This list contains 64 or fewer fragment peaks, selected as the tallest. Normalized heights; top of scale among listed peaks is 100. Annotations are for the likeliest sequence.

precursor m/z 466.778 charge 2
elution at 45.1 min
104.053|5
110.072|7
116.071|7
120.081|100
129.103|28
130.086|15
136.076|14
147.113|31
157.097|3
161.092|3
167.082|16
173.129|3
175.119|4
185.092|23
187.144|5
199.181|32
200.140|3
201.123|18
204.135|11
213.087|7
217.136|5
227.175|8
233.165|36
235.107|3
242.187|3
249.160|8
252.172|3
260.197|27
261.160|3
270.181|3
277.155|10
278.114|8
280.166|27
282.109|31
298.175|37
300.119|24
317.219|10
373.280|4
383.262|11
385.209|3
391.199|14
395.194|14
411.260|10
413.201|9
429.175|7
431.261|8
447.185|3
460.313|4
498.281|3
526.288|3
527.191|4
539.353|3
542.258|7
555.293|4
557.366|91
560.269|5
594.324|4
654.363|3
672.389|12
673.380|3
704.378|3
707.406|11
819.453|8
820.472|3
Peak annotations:
* 147.113 = y1
* 260.197 = y2
* 373.280 = y3
* 460.313 = y4
* 557.366 = y5
* 672.389 = y6
* 819.453 = y7
* 261.160 = b2
* 560.269 = b5
* 129.103 = y1-H2O
* 130.086 = y1-NH3
* 242.187 = y2-H2O
* 539.353 = y5-H2O
* 270.181 = y5-H2O^2
* 542.258 = b5-H2O
* 233.165 = a2
* 157.097 = PS-CO internal
* 167.082 = PS-H2O internal
* 173.129 = SI-CO internal
* 185.092 = PS internal
* 199.181 = II-CO internal
* 201.123 = SI internal
* 213.087 = DP internal
* 227.175 = II internal
* 280.166 = PSI-H2O internal
* 282.109 = DPS-H2O internal
* 298.175 = PSI internal
* 300.119 = DPS internal
* 411.260 = PSII internal
* 413.201 = DPSI internal
* 447.185 = FDPS internal
* 120.081 = imm F
Proposed sequence: IFDPSIIK, high, 99%
Modified residues: none | Chemical formula: C45H73N9O12 | Bonds covered: 7 of 7 | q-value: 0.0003 | Protein: HD-GYP domain-containing protein (TPE_1180, S5ZU33) | Protein positions: 356-363 | Measured neutral mass: 931.541 Da

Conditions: Digestion was done with trypsin. Measured on Q Exactive.